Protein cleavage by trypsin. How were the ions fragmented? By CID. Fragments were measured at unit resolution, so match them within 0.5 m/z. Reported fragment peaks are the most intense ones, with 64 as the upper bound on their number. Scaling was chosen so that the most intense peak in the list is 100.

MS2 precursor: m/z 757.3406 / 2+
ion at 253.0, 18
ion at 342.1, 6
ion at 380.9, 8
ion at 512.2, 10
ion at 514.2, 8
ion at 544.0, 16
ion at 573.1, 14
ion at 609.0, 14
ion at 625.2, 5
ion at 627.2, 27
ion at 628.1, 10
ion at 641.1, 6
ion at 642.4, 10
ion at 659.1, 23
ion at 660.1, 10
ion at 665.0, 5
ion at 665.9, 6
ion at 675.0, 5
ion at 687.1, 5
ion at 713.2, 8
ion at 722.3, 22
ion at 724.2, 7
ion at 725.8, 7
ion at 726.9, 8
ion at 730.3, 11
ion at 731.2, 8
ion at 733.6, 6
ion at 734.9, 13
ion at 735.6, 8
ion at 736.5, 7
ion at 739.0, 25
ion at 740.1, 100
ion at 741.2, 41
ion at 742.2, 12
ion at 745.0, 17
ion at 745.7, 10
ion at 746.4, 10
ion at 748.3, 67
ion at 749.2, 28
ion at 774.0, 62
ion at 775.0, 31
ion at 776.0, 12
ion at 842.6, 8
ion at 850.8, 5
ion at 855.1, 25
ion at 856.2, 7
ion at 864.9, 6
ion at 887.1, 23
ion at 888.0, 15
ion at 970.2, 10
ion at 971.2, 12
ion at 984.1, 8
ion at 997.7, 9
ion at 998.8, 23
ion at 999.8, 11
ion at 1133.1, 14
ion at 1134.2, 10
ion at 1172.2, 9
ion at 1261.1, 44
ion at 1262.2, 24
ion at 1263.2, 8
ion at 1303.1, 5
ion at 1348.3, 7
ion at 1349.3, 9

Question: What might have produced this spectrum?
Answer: VIEGDLLDDYQSM(ox)
ID confidence: 0.99

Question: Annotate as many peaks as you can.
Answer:
740.1 → b7
748.3 → p-H2O^2
774.0 → y6
1261.1 → b11
741.2 → b7 isotope
775.0 → y6 isotope
627.2 → b6
855.1 → b8
1262.2 → b11 isotope
887.1 → y7
659.1 → y5
722.3 → b7-H2O
253.0 → y2
544.0 → y4
888.0 → y7 isotope
1133.1 → b10
609.0 → b6-H2O
1134.2 → b10 isotope
660.1 → y5 isotope
628.1 → b6 isotope
970.2 → b9
1172.2 → y10
514.2 → b5
1348.3 → b12
856.2 → b8 isotope
641.1 → y5-H2O
342.1 → b3

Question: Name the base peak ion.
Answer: The peak at m/z 740.1 is b7: the first 7 residues (VIEGDLL), charge 1+.

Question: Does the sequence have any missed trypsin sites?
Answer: Count: 0.